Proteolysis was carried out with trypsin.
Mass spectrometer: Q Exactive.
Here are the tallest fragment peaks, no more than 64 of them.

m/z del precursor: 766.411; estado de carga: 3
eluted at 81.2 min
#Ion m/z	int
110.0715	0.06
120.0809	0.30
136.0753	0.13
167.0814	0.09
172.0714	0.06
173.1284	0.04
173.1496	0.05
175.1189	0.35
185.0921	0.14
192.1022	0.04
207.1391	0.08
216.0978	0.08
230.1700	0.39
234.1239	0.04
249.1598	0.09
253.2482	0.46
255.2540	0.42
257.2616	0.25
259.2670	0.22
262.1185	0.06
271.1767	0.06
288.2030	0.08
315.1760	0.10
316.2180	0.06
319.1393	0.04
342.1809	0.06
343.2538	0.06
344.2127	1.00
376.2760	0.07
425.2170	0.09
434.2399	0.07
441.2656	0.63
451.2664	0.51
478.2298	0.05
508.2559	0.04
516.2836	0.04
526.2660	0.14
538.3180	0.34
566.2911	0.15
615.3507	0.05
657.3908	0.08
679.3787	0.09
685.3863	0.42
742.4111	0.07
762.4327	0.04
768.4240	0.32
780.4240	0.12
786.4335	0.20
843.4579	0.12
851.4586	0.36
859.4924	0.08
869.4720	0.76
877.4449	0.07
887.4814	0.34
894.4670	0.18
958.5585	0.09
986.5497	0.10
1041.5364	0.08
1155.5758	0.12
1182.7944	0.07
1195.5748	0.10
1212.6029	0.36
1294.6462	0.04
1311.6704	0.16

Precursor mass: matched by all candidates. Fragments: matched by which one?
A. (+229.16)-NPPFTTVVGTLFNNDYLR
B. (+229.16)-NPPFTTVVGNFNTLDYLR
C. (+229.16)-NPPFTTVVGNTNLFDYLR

B, i.e. (+229.16)-NPPFTTVVGNFNTLDYLR.

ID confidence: firm, 99%
Matched peaks: 120.0809 -> F immonium | 136.0753 -> Y immonium | 172.0714 -> GN internal | 175.1189 -> y1 | 216.0978 -> NT internal | 230.1700 -> cleaved tag | 234.1239 -> NF-CO internal | 262.1185 -> NF internal | 271.1767 -> y2-NH3 | 288.2030 -> y2 | 316.2180 -> a1 | 319.1393 -> GNF internal | 342.1809 -> PPF internal | 344.2127 -> b1 | 434.2399 -> y3-NH3 | 441.2656 -> b2 | 451.2664 -> y3 | 538.3180 -> b3 | 566.2911 -> y4 | 657.3908 -> a4 | 679.3787 -> y5 | 685.3863 -> b4 | 768.4240 -> b5-H2O | 780.4240 -> y6 | 786.4335 -> b5 | 859.4924 -> a6 | 869.4720 -> b6-H2O | 877.4449 -> y7-NH3 | 887.4814 -> b6 | 894.4670 -> y7 | 958.5585 -> a7 | 986.5497 -> b7 | 1041.5364 -> y8 | 1155.5758 -> y9 | 1195.5748 -> y10-NH3 | 1212.6029 -> y10 | 1294.6462 -> y11-NH3 | 1311.6704 -> y11